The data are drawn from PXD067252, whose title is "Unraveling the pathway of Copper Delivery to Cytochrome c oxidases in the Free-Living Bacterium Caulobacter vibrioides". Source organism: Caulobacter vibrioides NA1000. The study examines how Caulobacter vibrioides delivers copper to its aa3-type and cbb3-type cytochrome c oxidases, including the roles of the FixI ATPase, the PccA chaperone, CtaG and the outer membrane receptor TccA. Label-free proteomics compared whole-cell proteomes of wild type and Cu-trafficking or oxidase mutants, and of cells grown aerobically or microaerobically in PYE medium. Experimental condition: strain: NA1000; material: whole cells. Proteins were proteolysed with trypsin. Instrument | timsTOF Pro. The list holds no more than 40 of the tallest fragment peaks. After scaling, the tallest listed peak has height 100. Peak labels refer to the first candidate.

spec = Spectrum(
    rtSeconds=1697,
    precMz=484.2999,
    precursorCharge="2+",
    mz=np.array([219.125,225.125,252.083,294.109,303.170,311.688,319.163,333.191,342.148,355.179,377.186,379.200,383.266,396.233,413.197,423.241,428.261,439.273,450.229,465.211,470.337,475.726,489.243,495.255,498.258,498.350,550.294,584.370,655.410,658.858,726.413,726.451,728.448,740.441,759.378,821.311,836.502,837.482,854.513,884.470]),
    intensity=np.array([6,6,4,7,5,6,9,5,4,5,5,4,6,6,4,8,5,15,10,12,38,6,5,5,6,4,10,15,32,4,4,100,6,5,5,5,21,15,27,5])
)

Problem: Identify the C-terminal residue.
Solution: That is lysine (K).

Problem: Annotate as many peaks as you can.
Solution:
  470.34 y4
  584.37 y5
  655.41 y6
  726.45 y7
  854.51 y8
  498.26 b5
  837.48 y8-NH3
  225.13 b2-NH3

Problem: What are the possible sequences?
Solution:
1) IQAANPILK (firm, 99%)